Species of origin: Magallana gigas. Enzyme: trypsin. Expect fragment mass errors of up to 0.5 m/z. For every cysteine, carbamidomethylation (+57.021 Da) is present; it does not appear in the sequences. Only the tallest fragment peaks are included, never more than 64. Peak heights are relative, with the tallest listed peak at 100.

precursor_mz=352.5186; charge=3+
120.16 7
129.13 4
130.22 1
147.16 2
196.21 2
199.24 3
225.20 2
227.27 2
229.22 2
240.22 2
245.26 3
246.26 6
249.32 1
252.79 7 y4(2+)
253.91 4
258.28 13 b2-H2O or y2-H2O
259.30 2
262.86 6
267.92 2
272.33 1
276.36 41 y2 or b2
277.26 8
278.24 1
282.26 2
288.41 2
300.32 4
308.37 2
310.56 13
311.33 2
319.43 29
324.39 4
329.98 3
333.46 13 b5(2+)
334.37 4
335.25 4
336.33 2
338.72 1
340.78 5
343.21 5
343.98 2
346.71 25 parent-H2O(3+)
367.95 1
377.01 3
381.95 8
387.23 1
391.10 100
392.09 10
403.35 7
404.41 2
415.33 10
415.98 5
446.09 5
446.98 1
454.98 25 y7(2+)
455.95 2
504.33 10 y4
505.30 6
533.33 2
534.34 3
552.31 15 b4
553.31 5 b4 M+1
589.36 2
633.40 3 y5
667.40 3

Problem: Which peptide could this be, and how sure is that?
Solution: FKFEIDEK
Match confidence: firm, 99%
Alternative assignments: none

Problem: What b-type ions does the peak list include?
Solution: b4 and b5.

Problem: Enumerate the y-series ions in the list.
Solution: y4, y5 and y7.

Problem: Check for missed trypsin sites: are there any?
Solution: Missed cleavages: 1; C-terminal to K2.